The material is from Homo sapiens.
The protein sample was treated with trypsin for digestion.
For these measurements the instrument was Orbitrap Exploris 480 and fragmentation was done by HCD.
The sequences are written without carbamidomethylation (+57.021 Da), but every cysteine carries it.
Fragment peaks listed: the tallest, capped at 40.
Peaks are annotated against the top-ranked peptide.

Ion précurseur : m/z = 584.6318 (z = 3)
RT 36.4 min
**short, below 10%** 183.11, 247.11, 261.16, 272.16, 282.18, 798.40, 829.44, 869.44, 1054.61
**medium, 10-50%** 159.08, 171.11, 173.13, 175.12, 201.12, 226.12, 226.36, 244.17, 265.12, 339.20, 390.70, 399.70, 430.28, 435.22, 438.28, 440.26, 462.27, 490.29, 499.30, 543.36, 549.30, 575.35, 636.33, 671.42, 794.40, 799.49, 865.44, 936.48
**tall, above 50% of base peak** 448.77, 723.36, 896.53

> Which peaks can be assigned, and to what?
175.12 y1 +R, 462.27 y4 +SVT, 549.30 y5 +S, 636.33 y6 +S, 723.36 y7 +S, 794.40 y8 +A, 865.44 y9 +A, 936.48 y10 +A, 201.12 b2 +VT, 183.11 b2-H2O, 282.18 b3-H2O, 339.20 b4-H2O, 798.40 b9-H2O, 869.44 b10-H2O, 173.13 a2

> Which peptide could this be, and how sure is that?
VTVGDAATTAAASSSSVTR 0.99

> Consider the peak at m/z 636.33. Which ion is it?
m/z 636.33 = y6; the last 6 residues (SSSVTR), charge 1+.